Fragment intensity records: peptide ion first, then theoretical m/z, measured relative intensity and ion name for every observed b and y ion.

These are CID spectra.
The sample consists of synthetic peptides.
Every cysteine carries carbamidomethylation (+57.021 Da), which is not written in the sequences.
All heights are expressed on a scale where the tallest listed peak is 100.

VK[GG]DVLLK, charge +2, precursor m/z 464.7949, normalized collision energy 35
147.113 20 y1
260.197 30 y2
342.214 18 b2
373.281 21 y3
415.261 32 y6²⁺
457.241 25 b3
472.349 24 y4
556.309 9 b4
587.376 100 y5
669.393 36 b5
782.477 55 b6
829.514 21 y6

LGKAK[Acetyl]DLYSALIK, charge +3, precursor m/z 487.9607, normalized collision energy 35
147.113 2 y1
185.626 22 b4²⁺
187.144 3 y3²⁺
260.197 3 y2
266.179 2 y5²⁺
270.679 5 b5²⁺
299.208 4 b3
328.192 24 b6²⁺
347.710 19 y6²⁺
373.281 5 y3
384.734 27 b7²⁺
404.252 6 y7²⁺
444.318 21 y4
461.766 2 y8²⁺
466.266 17 b8²⁺
509.782 2 b9²⁺
531.350 83 y5
540.350 8 b5
545.301 3 b10²⁺
546.819 2 y9²⁺
601.843 7 b11²⁺
646.385 13 y11²⁺
655.377 27 b6
658.385 3 b12²⁺
674.895 100 y12²⁺
694.413 94 y6
768.461 16 b7
807.497 12 y7
922.524 6 y8
931.525 2 b8

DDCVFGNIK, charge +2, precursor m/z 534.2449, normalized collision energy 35
231.061 7 b2
260.197 6 y2
374.240 8 y3
391.092 29 b3
419.218 39 y7²⁺
431.261 44 y4
476.731 5 y8²⁺
490.160 34 b4
578.330 100 y5
637.229 22 b5
677.398 41 y6
694.250 4 b6
808.293 5 b7
837.429 18 y7
921.377 7 b8

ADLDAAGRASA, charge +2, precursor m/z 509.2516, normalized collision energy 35
177.087 5 y2
187.071 4 b2
248.124 5 y3
300.155 7 b3
302.164 1 y7²⁺
385.693 3 b8²⁺
404.225 6 y4
415.182 16 b4
416.220 28 y9²⁺
421.212 13 b9²⁺
461.247 60 y5
464.728 100 b10²⁺
473.733 6 y10²⁺
486.219 39 b5
532.284 37 y6
557.257 45 b6
603.321 28 y7
614.278 6 b7
718.348 28 y8
770.379 21 b8
831.432 6 y9
841.416 27 b9
928.448 3 b10

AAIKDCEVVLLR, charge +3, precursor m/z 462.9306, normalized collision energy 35
143.081 4 b2
175.119 2 y1
201.147 2 y3²⁺
250.681 14 y4²⁺
256.166 2 b3
288.203 22 y2
300.216 12 y5²⁺
330.163 2 b6²⁺
384.261 1 b4
394.684 25 b7²⁺
401.287 67 y3
444.218 93 b8²⁺
493.752 27 b9²⁺
499.287 2 b5
500.355 100 y4
502.266 3 y8²⁺
550.294 14 b10²⁺
566.313 12 y9²⁺
599.424 17 y5
606.836 1 b11²⁺
622.855 53 y10²⁺
658.374 5 y11²⁺
659.318 4 b6
788.361 31 b7
887.429 18 b8
888.497 7 y7
986.498 3 b9

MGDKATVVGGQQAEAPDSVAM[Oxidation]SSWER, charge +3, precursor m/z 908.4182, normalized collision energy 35
304.096 2 b3
432.191 3 b4
441.692 2 y7²⁺
458.731 2 b10²⁺
490.241 7 y3
491.227 2 y8²⁺
503.228 3 b5
522.761 2 b11²⁺
577.273 11 y4
586.790 3 b12²⁺
604.276 6 b6
622.309 5 b13²⁺
640.782 37 y11²⁺
664.305 28 y5
676.301 19 y12²⁺
686.830 12 b14²⁺
703.344 21 b7
722.348 27 b15²⁺
740.822 4 y13²⁺
770.875 5 b16²⁺
776.341 7 y14²⁺
802.413 33 b8
811.340 20 y6
828.388 12 b17²⁺
840.370 9 y15²⁺
859.434 8 b9
871.904 9 b18²⁺
882.377 48 y7
916.456 1 b10
921.439 2 b19²⁺
932.910 3 y17²⁺
956.957 5 b20²⁺
961.421 25 y18²⁺
981.446 9 y8
1010.955 23 y19²⁺
1030.475 11 b21²⁺
1044.514 8 b11
1060.489 6 y20²⁺
1068.478 14 y9
1073.991 5 b22²⁺
1111.013 2 y21²⁺
1117.507 5 b23²⁺
1146.532 1 y22²⁺
1172.573 10 b12
1183.505 8 y10
1210.547 6 b24²⁺
1243.610 6 b13
1268.093 1 y24²⁺
1275.068 11 b25²⁺
1280.558 100 y11
1351.595 25 y12
1372.653 15 b14
1443.690 27 b15
1480.637 8 y13
1551.674 5 y14

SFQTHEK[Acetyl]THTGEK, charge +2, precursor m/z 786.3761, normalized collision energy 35
276.155 1 y2
333.177 15 y3
363.166 3 b3
434.225 40 y4
450.714 2 b7²⁺
464.214 6 b4
554.773 11 y9²⁺
569.767 4 b9²⁺
571.283 27 y5
601.273 12 b5
605.297 32 y10²⁺
620.291 8 b10²⁺
648.802 6 b11²⁺
669.326 16 y11²⁺
672.331 48 y6
713.323 100 b12²⁺
730.315 37 b6
742.860 7 y12²⁺
842.437 38 y7
900.421 38 b7
971.479 68 y8
1001.469 23 b8
1108.538 46 y9
1138.528 26 b9
1209.586 49 y10
1239.575 16 b10
1296.597 3 b11
1337.644 2 y11
1425.639 3 b12

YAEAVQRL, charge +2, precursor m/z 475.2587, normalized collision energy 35
235.108 62 b2
258.169 2 y4²⁺
288.203 24 y2
358.208 7 y6²⁺
364.150 34 b3
393.727 3 y7²⁺
409.711 63 b7²⁺
416.262 70 y3
435.187 36 b4
515.330 62 y4
534.256 28 b5
586.367 66 y5
662.314 7 b6
715.410 100 y6
786.447 10 y7
818.416 6 b7

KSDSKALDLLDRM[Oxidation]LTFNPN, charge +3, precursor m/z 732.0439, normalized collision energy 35
230.114 8 y2
344.156 3 y3
592.273 2 y5
593.819 1 b11²⁺
705.357 3 y6
801.930 9 b14²⁺
852.392 7 y7
925.988 30 b16²⁺
983.009 100 b17²⁺
1033.515 3 y18²⁺

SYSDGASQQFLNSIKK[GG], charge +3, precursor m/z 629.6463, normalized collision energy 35
251.103 11 b2
251.671 1 y3²⁺
261.156 3 y1
338.135 2 b3
389.251 3 y2
408.751 1 y6²⁺
453.162 5 b4
482.285 2 y7²⁺
502.335 4 y3
510.183 2 b5
546.314 7 y8²⁺
581.220 3 b6
589.367 5 y4
610.343 16 y9²⁺
653.859 5 y10²⁺
689.378 4 y11²⁺
703.410 10 y5
717.889 7 y12²⁺
775.402 17 y13²⁺
796.311 3 b8
813.892 4 b15²⁺
816.494 4 y6
818.918 100 y14²⁺
900.450 4 y15²⁺
963.562 1 y7
1071.438 1 b10

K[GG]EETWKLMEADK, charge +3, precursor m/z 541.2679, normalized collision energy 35
186.598 2 b2²⁺
231.613 1 y4²⁺
251.119 2 b3²⁺
262.140 9 y2
297.134 12 y5²⁺
301.643 3 b4²⁺
333.177 35 y3
353.676 27 y6²⁺
372.188 22 b2
394.682 4 b5²⁺
417.723 28 y7²⁺
458.730 30 b6²⁺
462.219 31 y4
501.230 28 b3
510.763 32 y8²⁺
515.272 52 b7²⁺
561.287 51 y9²⁺
580.792 17 b8²⁺
593.260 76 y5
602.278 18 b4
625.808 100 y10²⁺
645.313 24 b9²⁺
680.832 36 b10²⁺
690.329 54 y11²⁺
706.344 94 y6
738.345 52 b11²⁺
788.357 52 b5
834.439 12 y7
916.452 15 b6
1029.536 5 b7
1160.577 1 b8
1379.651 1 y11

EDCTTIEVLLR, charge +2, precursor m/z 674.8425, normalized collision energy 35
245.077 1 b2
288.203 26 y2
315.203 2 y5²⁺
401.287 53 y3
405.107 4 b3
500.355 35 y4
506.155 3 b4
552.808 42 y9²⁺
607.203 8 b5
610.321 1 y10²⁺
629.398 100 y5
720.287 9 b6
742.482 54 y6
843.530 33 y7
849.329 4 b7
944.578 20 y8
948.398 9 b8
1061.482 14 b9
1104.608 7 y9
1174.566 6 b10